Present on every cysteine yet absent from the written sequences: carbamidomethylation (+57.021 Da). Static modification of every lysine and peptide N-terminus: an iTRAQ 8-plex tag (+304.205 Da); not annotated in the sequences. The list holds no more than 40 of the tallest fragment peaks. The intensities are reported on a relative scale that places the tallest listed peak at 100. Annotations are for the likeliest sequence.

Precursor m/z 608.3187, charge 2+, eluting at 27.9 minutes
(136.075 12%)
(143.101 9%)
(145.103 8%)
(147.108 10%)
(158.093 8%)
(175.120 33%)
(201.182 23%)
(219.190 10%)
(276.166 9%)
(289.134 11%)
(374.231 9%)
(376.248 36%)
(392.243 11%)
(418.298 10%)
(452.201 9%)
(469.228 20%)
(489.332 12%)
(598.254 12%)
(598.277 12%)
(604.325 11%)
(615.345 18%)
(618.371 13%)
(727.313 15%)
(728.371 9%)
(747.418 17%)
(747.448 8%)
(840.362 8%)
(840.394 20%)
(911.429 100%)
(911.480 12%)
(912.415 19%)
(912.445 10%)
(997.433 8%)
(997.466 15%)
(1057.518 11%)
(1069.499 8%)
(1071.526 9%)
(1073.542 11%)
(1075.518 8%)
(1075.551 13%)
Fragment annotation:
136.075: Y immonium
158.093: y1-NH3
175.120: y1
289.134: y2-NH3
376.248: b1
452.201: y3-NH3
469.228: y3
489.332: b2
598.277: y4
618.371: b3
727.313: y5
747.418: b4
840.394: y6
Possible sequences:
1. AIEEYMR, confident
Modified residues: only the fixed ones; Calculated monoisotopic mass: 1214.6272 Da; Share of listed intensity explained: 36%; Cleavages seen: 5 of 6; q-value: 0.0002; Source protein: Synaptic Ras GTPase activating protein 1 (SYNGAP1, A0ABI8AE44); Organism: Felis catus; Residues the ladder does not order: Y5-M6

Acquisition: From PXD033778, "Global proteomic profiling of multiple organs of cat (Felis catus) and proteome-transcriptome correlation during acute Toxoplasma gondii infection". Biological source: Felis catus. Sample details: time: 7 days post-infection. The protease used was trypsin. Spectrometer: TripleTOF 5600.